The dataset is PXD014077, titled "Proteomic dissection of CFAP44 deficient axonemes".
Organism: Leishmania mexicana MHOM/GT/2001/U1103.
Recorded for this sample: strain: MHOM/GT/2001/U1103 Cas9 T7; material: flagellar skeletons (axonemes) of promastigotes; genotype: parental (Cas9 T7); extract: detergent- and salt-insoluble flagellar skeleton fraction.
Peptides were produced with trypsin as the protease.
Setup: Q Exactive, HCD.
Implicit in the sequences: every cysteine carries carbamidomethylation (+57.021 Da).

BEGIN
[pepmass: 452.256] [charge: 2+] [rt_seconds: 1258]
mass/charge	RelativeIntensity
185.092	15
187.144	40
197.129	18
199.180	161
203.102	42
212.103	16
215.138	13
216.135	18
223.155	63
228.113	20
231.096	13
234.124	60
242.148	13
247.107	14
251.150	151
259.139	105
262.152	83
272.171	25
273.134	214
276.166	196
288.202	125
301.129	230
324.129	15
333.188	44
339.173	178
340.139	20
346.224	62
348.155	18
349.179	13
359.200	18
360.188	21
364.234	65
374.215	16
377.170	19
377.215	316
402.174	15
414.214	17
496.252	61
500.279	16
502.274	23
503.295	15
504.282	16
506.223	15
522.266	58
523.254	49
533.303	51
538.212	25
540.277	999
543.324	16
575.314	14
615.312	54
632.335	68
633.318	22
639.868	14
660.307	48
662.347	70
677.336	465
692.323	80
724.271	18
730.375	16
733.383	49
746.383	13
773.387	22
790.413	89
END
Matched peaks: 276.17 y2, 377.22 y3, 540.28 y4, 677.34 y5, 339.17 y5 2+, 790.41 y6, 364.23 b3, 259.14 y2-NH3, 359.20 y3-H2O, 360.19 y3-NH3, 522.27 y4-H2O, 523.25 y4-NH3, 660.31 y5-NH3, 773.39 y6-NH3, 346.22 b3-H2O, 199.18 a2, 185.09 int TT-H2O, 203.10 int TT, 223.16 int LH-CO, 251.15 int LH, 273.13 int HY-CO, 301.13 int HY, 402.17 int HYT, 414.21 int LHY
Proposed sequence: LLHYTTR - near certain
Modifications: none; Chemical formula: C41H66N12O11; Monoisotopic mass: 902.4974 Da; Intensity explained: 74%; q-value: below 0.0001; Precursor neutral mass: 902.497 Da; Stretches of unproven order: T6-R7